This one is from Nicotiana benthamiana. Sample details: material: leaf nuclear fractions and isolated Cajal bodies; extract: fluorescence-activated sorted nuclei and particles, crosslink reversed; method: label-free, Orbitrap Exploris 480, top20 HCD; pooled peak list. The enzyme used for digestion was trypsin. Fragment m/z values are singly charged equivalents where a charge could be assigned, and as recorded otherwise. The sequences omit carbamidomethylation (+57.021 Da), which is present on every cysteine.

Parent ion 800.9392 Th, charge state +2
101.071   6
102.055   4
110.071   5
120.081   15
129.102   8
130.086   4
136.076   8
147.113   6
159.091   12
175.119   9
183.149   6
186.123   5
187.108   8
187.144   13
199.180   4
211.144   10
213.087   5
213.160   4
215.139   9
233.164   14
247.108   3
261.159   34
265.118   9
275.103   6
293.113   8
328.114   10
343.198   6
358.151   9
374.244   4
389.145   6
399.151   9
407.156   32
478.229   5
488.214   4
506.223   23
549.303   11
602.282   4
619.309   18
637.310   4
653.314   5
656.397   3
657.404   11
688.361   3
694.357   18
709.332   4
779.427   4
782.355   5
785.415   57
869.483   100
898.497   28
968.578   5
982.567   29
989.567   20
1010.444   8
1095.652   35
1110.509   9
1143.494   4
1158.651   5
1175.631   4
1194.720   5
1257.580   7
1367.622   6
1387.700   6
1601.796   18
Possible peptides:
1. [+42.0106]-SYNVLIPDQGIALR	fair, 80%
2. something else	speculative, 20%
Observed mass: 1599.864 Da
Fragment ions: 175.119 = y1, 657.404 = y6, 869.483 = y8, 982.567 = y9, 1095.652 = y10, 1194.720 = y11, 293.113 = b2, 407.156 = b3, 506.223 = b4, 619.309 = b5, 275.103 = b2-H2O, 389.145 = b3-H2O, 488.214 = b4-H2O, 602.282 = b5-NH3, 102.055 = a1, 265.118 = a2, 478.229 = a4, 183.149 = int IP-CO, 211.144 = int IP, 213.087 = int PD, 213.160 = int VL, 101.071 = imm Q, 136.076 = imm Y